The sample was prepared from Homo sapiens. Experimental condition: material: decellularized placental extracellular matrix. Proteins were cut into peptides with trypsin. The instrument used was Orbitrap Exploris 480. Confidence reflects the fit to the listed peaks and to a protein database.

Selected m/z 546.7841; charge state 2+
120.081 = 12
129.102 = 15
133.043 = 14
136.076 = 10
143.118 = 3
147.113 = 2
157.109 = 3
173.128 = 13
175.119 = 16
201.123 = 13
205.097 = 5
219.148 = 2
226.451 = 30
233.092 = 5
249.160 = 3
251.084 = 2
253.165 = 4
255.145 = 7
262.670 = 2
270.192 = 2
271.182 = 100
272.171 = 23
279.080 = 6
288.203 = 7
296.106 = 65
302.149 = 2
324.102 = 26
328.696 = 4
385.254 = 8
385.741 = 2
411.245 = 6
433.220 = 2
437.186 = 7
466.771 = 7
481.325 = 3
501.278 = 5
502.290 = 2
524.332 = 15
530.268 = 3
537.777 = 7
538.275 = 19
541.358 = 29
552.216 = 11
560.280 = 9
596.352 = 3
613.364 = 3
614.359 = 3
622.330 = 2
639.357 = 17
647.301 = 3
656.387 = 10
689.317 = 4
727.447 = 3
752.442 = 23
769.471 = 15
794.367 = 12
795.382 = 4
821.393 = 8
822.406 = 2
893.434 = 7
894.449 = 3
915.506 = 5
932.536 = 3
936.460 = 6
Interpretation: C(cam)YLDIRPR 0.99
Mass error: -0.9 ppm; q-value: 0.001; From protein: Fibrillin-1 (FBN1, P35555); Protein positions: 1534-1541; Neutral mass: 1091.554 Da; Cleavage: one end was not made by the enzyme; Order not fixed by the main ion series: I5-R6
Fragment assignments:
| m/z | ion |
|---|---|
| 175.12 | y1 |
| 272.17 | y2 |
| 541.36 | y4 |
| 271.18 | y4^2 |
| 656.39 | y5 |
| 328.70 | y5^2 |
| 769.47 | y6 |
| 932.54 | y7 |
| 466.77 | y7^2 |
| 324.10 | b2 |
| 437.19 | b3 |
| 552.22 | b4 |
| 821.39 | b6 |
| 157.11 | y1-H2O |
| 255.15 | y2-NH3 |
| 411.25 | y3-NH3 |
| 524.33 | y4-NH3 |
| 262.67 | y4-NH3^2 |
| 639.36 | y5-NH3 |
| 752.44 | y6-NH3 |
| 915.51 | y7-NH3 |
| 133.04 | a1 |
| 296.11 | a2 |
| 537.78 | precursor-H2O^2 |
| 538.28 | precursor-NH3^2 |
| 270.19 | internal-IR |
| 136.08 | imm Y |